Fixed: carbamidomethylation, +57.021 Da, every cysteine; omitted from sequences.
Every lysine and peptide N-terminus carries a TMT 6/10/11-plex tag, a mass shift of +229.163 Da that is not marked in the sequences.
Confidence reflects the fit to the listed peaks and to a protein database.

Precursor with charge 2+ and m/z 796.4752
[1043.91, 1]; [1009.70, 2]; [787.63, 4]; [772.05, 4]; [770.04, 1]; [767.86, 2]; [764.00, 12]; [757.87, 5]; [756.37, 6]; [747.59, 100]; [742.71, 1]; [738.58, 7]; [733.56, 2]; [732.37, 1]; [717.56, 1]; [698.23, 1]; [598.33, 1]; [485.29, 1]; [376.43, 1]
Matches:
1) VSS(ph)IYKK - low
2) VS(ph)SIYKK - low
Protein's organism: Mus musculus
Observed mass: 1590.936 Da
Labelled peaks (first sequence):
b3-H3PO4: 485.29
b4-H3PO4: 598.33
y2: 733.56
prec-H3PO4++: 747.59
prec-H2O++: 787.63
y4: 1009.70

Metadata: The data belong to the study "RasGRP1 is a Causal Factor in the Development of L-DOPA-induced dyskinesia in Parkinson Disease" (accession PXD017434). The sample was sourced from Mus musculus. The study asks how striatal RasGRP1 contributes to L-DOPA-induced dyskinesia in a 6-hydroxydopamine lesioned mouse model of Parkinson disease. Striatum from wild type and RasGRP1 knockout mice treated with L-DOPA was analysed by TMT-labelled phosphoproteomics, with both genotypes multiplexed in each plex. Experimental condition: material: striatum; treatment: L-DOPA; extract: phosphopeptide enrichment (Fe-NTA). Enzyme used for proteolysis: trypsin. Mass spectrometer: Orbitrap Fusion. Fragmentation method: CID. Fragment m/z values are accurate only to about 0.5.